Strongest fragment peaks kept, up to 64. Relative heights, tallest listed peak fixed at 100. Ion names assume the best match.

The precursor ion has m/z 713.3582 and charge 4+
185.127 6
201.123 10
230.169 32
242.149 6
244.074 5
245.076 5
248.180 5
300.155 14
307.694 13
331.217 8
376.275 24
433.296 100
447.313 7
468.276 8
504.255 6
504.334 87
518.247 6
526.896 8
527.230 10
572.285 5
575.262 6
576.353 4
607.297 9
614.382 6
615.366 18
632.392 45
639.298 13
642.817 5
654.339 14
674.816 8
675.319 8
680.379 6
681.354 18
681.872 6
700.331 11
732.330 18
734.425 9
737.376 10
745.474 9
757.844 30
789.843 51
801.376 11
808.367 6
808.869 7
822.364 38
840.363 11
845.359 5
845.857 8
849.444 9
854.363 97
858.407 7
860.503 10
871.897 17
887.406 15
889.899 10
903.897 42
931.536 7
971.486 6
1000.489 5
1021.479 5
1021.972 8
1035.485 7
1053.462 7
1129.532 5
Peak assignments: 433.30 (y2) | 854.36 (b14++) | 504.33 (y3) | 789.84 (b13++) | 632.39 (y4) | 903.90 (b15++) | 230.17 (whole tag) | 376.28 (y1) | 732.33 (b12++) | 615.37 (y4-NH3) | 300.16 (int. LAD) | 654.34 (b4) | 639.30 (b10++) | 801.38 (b5) | 527.23 (b13+++ iso1) | 737.38 (b5-CH4SO) | 860.50 (y6) | 745.47 (y5) | 468.28 (b2) | 526.90 (b13+++) | 331.22 (b1) | 845.86 (b14-NH3++) | 675.32 (b11++ iso1) | 674.82 (b11++) | 931.54 (y7) | 1053.46 (b18++) | 1035.49 (b7) | 971.49 (b7-CH4SO) | 185.13 (int. LA) | 518.25 (b7++) | 614.38 (y4-H2O) | 242.15 (int. LQ) | 575.26 (b9++) | 245.08 (int. DE) | 845.36 (b14-H2O++)
Best candidate: (+229.16)-THGEM(+15.99)PHGGQADDEVLADLQAGK(+229.16) [almost certain, 98%]
Modified residues: a TMT 6/10/11-plex tag on the N-terminus, oxidation on M5 and a TMT 6/10/11-plex tag on K23; Elemental formula: C114[13C]8H194N32[15N]2O42S; Mass error: +0.6 ppm; Matched intensity: 71%; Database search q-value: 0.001; Observed mass: 2849.404 Da; Peptide ends: one end was not made by the enzyme; Residues whose order the peaks leave open: G3-E4, P6-H7

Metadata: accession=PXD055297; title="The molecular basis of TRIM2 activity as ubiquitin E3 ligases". The study covers Homo sapiens and Mus musculus. Sample conditions: method: TMT isobaric labelling, high pH reversed-phase fractionation, nanoLC-MS/MS DDA; fraction: fraction 7. Peptides were produced with trypsin as the protease. MS/MS fragmentation: HCD.